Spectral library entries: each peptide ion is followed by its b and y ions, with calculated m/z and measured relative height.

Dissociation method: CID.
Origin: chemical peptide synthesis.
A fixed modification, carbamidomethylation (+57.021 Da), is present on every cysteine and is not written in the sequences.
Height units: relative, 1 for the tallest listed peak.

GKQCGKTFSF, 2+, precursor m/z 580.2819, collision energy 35
166.086 0.036 [y1], 186.124 0.146 [b2], 253.118 0.236 [y2], 314.182 0.146 [b3]
315.168 0.036 [y5++], 400.187 0.055 [y3], 423.694 0.036 [y7++], 454.226 0.182 [b8++]
474.213 0.146 [b4], 487.724 0.218 [y8++], 497.742 1.000 [b9++], 501.234 0.146 [y4]
531.234 0.109 [b5], 551.771 0.709 [y9++], 629.329 0.146 [y5], 659.329 0.236 [b6]
686.351 0.255 [y6], 760.377 0.073 [b7], 846.381 0.418 [y7], 907.445 0.273 [b8]
974.440 0.236 [y8], 994.477 0.109 [b9]

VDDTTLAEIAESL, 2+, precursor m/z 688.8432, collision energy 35
219.134 0.090 [y2], 330.130 0.050 [b3], 348.177 0.070 [y3], 419.214 0.280 [y4]
431.177 0.040 [b4], 532.298 1.000 [y5], 645.309 0.660 [b6], 661.340 0.940 [y6]
716.346 0.440 [b7], 732.377 0.630 [y7], 845.461 1.000 [y8], 946.509 0.050 [y9]
958.473 0.600 [b9], 1029.510 0.130 [b10], 1047.557 0.010 [y10], 1158.552 0.190 [b11]
1245.584 0.050 [b12]

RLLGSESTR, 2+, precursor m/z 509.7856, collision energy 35
175.119 0.296 [y1], 270.192 0.037 [b2], 363.199 0.741 [y3], 383.277 0.111 [b3]
440.298 0.074 [b4], 492.241 0.296 [y4], 527.330 0.111 [b5], 579.273 0.074 [y5]
636.295 0.259 [y6], 656.373 1.000 [b6], 743.405 0.296 [b7], 749.379 0.481 [y7]
844.452 0.444 [b8], 862.463 0.667 [y8]

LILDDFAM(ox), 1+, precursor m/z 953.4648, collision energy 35
340.259 0.020 [b3], 384.159 0.130 [y3], 455.286 0.040 [b4], 499.186 0.180 [y4]
570.313 0.280 [b5], 614.213 0.200 [y5], 717.382 0.770 [b6], 727.297 0.850 [y6]
788.419 1.000 [b7], 840.381 0.090 [y7]